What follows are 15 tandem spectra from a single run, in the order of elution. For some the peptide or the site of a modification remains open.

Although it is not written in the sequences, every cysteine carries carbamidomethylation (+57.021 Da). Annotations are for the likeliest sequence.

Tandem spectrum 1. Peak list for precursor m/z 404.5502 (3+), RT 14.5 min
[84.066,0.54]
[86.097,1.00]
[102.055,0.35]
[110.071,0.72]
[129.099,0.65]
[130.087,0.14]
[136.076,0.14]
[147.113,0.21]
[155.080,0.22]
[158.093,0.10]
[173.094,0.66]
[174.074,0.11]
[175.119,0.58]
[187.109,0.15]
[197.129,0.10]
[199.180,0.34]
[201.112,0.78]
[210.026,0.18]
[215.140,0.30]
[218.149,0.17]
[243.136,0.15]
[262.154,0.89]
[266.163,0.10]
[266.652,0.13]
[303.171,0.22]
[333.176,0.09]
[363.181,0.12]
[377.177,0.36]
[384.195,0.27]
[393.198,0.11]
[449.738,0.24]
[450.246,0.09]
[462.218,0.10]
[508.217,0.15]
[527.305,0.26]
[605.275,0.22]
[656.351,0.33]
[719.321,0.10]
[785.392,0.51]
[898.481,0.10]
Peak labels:
175.119: y1
527.305: y4
656.351: y5
785.392: y6
393.198: y6^2+
898.481: y7
449.738: y7^2+
158.093: y1-NH3
384.195: y6-H2O^2+
173.094: a2
215.140: int. EI-CO
243.136: int. EI
266.163: int. HK
86.097: immonium L/I
102.055: immonium E
110.071: immonium H
Sequence: AEIIEESHKR [99%]
Modifications: none; Calculated mass: 1210.6306 Da; Explained intensity: 48%; Bond coverage: 5 of 9; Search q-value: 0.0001; Protein's organism: Streptococcus pneumoniae; Measured neutral mass: 1210.629 Da

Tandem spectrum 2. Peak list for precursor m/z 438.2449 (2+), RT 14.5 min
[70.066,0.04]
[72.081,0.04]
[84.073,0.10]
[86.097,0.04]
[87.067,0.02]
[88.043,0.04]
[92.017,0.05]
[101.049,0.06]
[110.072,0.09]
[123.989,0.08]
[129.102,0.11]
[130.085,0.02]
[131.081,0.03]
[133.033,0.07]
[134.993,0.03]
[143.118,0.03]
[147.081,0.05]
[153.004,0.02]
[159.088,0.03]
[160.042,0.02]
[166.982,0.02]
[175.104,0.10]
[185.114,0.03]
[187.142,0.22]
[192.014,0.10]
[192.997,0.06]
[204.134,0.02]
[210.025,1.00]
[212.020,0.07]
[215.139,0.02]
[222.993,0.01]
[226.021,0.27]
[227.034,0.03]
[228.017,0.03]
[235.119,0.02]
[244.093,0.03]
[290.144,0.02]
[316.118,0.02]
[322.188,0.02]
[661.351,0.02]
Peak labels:
661.351: y6
215.139: b2
129.102: y1-H2O
130.085: y1-NH3
187.142: a2
86.097: immonium L/I
Sequence: TIAEDAKK [60%]
Measured neutral mass: 874.475 Da

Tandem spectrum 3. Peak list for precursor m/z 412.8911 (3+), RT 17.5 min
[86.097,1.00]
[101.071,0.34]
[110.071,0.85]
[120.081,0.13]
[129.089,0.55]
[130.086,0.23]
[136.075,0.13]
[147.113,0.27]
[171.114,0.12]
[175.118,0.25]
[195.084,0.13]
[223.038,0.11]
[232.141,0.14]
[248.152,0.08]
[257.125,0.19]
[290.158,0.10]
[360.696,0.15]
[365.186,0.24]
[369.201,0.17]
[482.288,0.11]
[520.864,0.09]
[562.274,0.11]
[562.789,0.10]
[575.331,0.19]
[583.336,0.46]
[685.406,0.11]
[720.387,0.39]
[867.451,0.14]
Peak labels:
175.118: y1
232.141: y2
369.201: y3
482.288: y4
583.336: y5
720.387: y6
360.696: y6^2+
867.451: y7
171.114: b2
257.125: int. GAQ
86.097: immonium L/I
101.071: immonium Q
110.071: immonium H
120.081: immonium F
Sequence: IGAQFHTIHGR [99%]
Modifications: none; Calculated mass: 1235.6523 Da; Explained intensity: 65%; Bond coverage: 8 of 10; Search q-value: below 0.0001; Protein's organism: Streptococcus pneumoniae; Measured neutral mass: 1235.651 Da

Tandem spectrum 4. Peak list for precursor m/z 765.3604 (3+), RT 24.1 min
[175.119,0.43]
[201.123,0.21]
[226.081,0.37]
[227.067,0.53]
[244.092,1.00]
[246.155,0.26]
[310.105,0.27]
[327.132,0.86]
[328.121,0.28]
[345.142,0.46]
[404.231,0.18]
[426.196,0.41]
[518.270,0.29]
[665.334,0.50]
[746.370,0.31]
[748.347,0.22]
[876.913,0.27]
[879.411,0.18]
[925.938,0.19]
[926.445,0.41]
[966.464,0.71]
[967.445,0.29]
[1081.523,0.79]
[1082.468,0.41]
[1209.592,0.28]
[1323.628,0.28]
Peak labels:
175.119: y1
404.231: y3
518.270: y4
665.334: y5
966.464: y8
1209.592: y10
1323.628: y11
925.938: y16^2+
244.092: b2
345.142: b3
1081.523: y19-NH3^2+
226.081: b2-H2O
227.067: b2-NH3
327.132: b3-H2O
426.196: b4-H2O
201.123: int. TV
926.445: y16^2+ isotope
Sequence: DQTVVNENANKDSDVFNTQR [99%]
Modifications: none; Calculated mass: 2293.0571 Da; Explained intensity: 76%; Bond coverage: 10 of 19; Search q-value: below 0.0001; Protein's organism: Streptococcus pneumoniae; Measured neutral mass: 2293.059 Da

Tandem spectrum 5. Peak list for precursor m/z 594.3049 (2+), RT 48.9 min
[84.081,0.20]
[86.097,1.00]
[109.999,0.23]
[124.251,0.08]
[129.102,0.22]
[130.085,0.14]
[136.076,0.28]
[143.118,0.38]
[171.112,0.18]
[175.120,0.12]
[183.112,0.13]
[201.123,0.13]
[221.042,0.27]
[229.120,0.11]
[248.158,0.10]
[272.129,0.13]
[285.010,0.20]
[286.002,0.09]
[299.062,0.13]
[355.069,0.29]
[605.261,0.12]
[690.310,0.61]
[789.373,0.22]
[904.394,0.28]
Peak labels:
175.120: y1
690.310: y6
789.373: y7
904.394: y8
171.112: b2
272.129: y2-NH3
143.118: a2
86.097: immonium L/I
Sequence: GLIDVSENANR [99%]
Modifications: none; Calculated mass: 1186.5942 Da; Explained intensity: 52%; Bond coverage: 5 of 10; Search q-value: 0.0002; Protein's organism: Streptococcus pneumoniae; Measured neutral mass: 1186.595 Da

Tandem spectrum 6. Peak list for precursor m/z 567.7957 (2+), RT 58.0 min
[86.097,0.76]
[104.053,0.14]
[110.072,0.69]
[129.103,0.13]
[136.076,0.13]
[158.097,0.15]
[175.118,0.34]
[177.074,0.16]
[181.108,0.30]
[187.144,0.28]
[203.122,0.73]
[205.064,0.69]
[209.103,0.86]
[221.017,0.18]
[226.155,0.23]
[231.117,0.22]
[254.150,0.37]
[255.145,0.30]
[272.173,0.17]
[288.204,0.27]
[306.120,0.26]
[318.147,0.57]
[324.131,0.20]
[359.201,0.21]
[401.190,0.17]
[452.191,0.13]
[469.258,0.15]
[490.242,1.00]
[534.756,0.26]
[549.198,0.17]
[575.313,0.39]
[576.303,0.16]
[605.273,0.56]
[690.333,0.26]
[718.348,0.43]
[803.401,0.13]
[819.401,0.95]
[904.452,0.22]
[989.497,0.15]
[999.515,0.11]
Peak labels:
175.118: y1
288.204: y2
575.313: y5
690.333: y6
231.117: b2
718.348: b7
203.122: a2
86.097: immonium L/I
104.053: immonium M
Sequence: MVTLDGTELR [99%]
Modifications: none; Calculated mass: 1133.5751 Da; Explained intensity: 26%; Bond coverage: 6 of 9; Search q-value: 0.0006; Protein's organism: Streptococcus pneumoniae; Measured neutral mass: 1133.577 Da
Probably co-isolated: M(ox)GLTLDMSPR (2+), giving b2 205.064, y2 272.173, b3 318.147, y3 359.201, y4 490.242, y5 605.273, y7 819.401

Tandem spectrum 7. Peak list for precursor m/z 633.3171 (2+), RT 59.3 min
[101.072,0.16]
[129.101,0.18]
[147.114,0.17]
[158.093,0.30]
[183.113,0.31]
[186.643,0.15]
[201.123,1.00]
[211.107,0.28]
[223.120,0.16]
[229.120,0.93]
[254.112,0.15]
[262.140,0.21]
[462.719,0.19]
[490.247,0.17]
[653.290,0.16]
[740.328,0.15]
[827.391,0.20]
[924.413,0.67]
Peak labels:
147.114: y1
262.140: y2
490.247: y4
827.391: y7
924.413: y8
462.719: y8^2+
229.120: b2
129.101: y1-H2O
211.107: b2-H2O
201.123: a2
Sequence: EVIPSSYLDDK [99%]
Modifications: none; Calculated mass: 1264.6187 Da; Explained intensity: 72%; Bond coverage: 6 of 10; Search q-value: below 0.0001; Protein's organism: Streptococcus pneumoniae; Measured neutral mass: 1264.620 Da

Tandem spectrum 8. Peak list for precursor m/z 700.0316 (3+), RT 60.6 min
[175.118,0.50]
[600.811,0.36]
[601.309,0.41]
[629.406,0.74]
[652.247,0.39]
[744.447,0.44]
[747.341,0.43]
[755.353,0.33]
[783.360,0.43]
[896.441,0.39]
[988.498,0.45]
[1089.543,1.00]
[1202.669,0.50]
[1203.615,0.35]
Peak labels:
175.118: y1
629.406: y5
988.498: y8
1089.543: y9
783.360: b8
896.441: b9
Sequence: GSEAHSTIILTDEDKNVLR [90%]
Modifications: none; Calculated mass: 2097.0702 Da; Explained intensity: 52%; Bond coverage: 6 of 18; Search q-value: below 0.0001; Protein's organism: Streptococcus pneumoniae; Measured neutral mass: 2097.073 Da

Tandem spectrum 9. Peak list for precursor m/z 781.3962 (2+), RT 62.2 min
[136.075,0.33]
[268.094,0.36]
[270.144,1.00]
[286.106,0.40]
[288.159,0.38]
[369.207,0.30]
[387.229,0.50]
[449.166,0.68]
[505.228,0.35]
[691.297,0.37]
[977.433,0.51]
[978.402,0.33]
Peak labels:
505.228: y5
691.297: y6
977.433: y9
288.159: b3
387.229: b4
270.144: b3-H2O
369.207: b4-H2O
Sequence: TSVVVVGTQWGDEGK [90%]
Modifications: none; Calculated mass: 1560.7784 Da; Explained intensity: 62%; Bond coverage: 5 of 14; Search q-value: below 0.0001; Protein's organism: Streptococcus pneumoniae; Measured neutral mass: 1560.778 Da

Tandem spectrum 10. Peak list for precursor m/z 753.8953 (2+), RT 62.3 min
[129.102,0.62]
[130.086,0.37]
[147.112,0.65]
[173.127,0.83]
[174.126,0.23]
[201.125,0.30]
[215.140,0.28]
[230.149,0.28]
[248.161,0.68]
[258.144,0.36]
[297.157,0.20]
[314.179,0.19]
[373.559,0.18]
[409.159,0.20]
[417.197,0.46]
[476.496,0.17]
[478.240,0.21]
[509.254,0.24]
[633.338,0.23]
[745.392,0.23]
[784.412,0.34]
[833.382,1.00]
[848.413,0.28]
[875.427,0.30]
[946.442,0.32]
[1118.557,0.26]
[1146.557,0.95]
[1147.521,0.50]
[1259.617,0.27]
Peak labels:
147.112: y1
248.161: y2
478.240: b4
833.382: b7
417.197: b7^2+
509.254: b9^2+
1146.557: b10
1259.617: b11
129.102: y1-H2O
130.086: y1-NH3
230.149: y2-H2O
745.392: prec-NH3^2+
215.140: int. LT
Sequence: RGYTPEEIAELTK [99%]
Modifications: none; Calculated mass: 1505.7726 Da; Explained intensity: 56%; Bond coverage: 6 of 12; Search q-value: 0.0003; Protein's organism: Streptococcus pneumoniae; Measured neutral mass: 1505.776 Da

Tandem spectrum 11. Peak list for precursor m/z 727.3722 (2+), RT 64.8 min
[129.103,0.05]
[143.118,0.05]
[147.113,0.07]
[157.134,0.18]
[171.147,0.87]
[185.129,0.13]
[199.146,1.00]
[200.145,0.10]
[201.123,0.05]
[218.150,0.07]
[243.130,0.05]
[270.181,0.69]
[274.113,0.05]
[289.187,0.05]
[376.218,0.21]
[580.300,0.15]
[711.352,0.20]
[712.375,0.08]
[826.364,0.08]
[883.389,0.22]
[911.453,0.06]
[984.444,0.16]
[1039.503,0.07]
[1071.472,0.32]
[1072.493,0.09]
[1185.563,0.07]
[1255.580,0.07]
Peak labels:
147.113: y1
218.150: y2
289.187: y3
376.218: y4
580.300: y6
711.352: y7
826.364: y8
883.389: y9
984.444: y10
1071.472: y11
1255.580: y13
199.146: b2
270.181: b3
129.103: y1-H2O
201.123: y2-NH3
171.147: a2
157.134: int. AL-CO
185.129: int. AL
Sequence: VVALSTGDMGFSAAK [99%]
Modifications: none; Calculated mass: 1452.7283 Da; Explained intensity: 88%; Bond coverage: 12 of 14; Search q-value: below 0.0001; Protein's organism: Streptococcus pneumoniae; Measured neutral mass: 1452.730 Da

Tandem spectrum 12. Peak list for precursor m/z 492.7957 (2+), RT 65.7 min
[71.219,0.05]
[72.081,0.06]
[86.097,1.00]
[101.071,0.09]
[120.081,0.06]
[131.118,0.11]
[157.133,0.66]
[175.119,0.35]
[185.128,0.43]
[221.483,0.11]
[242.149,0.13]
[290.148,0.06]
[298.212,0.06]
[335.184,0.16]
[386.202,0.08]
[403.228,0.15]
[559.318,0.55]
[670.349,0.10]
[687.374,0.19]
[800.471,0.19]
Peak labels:
175.119: y1
290.148: y2
403.228: y3
559.318: y5
687.374: y6
800.471: y7
185.128: b2
298.212: b3
386.202: y3-NH3
670.349: y6-NH3
335.184: y6-H2O^2+
157.133: a2
242.149: int. LQ
72.081: immonium V
86.097: immonium L/I
101.071: immonium Q
Sequence: ALLQGVLDR [99%]
Modifications: none; Calculated mass: 983.5764 Da; Explained intensity: 93%; Bond coverage: 6 of 8; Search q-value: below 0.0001; Protein's organism: Streptococcus pneumoniae; Measured neutral mass: 983.577 Da

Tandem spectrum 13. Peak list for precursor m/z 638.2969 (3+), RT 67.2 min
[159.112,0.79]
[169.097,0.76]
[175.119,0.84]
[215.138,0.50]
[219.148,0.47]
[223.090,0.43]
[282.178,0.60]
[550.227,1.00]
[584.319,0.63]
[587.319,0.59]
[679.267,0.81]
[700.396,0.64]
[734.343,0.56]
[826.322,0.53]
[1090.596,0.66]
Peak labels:
175.119: y1
550.227: y4
679.267: y5
584.319: b5
219.148: a2
Sequence: FVTHVISESSFEEMDR [90%]
Modifications: none; Calculated mass: 1911.8673 Da; Explained intensity: 38%; Bond coverage: 4 of 15; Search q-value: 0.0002; Protein's organism: Streptococcus pneumoniae; Measured neutral mass: 1911.869 Da

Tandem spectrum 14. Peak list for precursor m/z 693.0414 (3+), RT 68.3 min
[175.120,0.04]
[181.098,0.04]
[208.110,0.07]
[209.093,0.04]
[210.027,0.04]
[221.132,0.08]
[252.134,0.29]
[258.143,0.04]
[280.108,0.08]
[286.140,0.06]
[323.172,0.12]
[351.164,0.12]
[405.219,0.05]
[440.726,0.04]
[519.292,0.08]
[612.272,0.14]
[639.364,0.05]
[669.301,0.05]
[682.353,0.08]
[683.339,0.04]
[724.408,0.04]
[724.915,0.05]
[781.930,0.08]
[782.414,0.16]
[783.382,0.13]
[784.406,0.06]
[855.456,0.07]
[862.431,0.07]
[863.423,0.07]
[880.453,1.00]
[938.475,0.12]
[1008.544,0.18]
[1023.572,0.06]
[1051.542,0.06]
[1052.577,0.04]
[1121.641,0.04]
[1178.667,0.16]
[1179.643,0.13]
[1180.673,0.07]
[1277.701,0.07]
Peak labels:
175.120: y1
519.292: y5
682.353: y6
880.453: y8
440.726: y8^2+
1008.544: y9
1121.641: y10
1178.667: y11
1277.701: y12
639.364: y12^2+
724.408: y14^2+
862.431: y8-H2O
863.423: y8-NH3
208.110: b2-H2O
209.093: b2-NH3
351.164: b4-NH3
612.272: b6-NH3
669.301: b7-NH3
938.475: b10-NH3
1051.542: b11-NH3
1179.643: b12-NH3
258.143: int. GTV
724.915: y14^2+ isotope
Sequence: QPAAFNGIVGLKPTYGTVSR isolated at M+1 [90%]
Modifications: none; Calculated mass: 2075.1164 Da; Explained intensity: 65%; Bond coverage: 9 of 19; Measured neutral mass: 2076.102 Da (M+1 peak)

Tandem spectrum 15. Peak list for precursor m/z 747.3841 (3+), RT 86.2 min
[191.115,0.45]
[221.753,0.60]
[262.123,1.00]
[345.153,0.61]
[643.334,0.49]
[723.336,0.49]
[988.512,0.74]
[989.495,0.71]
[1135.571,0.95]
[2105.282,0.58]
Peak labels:
988.512: y9
1135.571: y10
262.123: b2
345.153: b3-H2O
989.495: b9-NH3
Sequence: FNTAIAQLM(ox)VFVNAANKEDK [60%]
Measured neutral mass: 2239.130 Da

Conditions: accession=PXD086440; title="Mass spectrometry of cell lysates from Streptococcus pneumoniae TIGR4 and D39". The study covers Streptococcus pneumoniae TIGR4 and Streptococcus pneumoniae D39. Sample conditions: strain: TIGR4; genotype: wild type; material: cell lysate; extract: size-exclusion fractions 4-5, >10 kDa, SDS-PAGE band. The peptides result from digestion with trypsin. Instrument of acquisition: Q Exactive HF.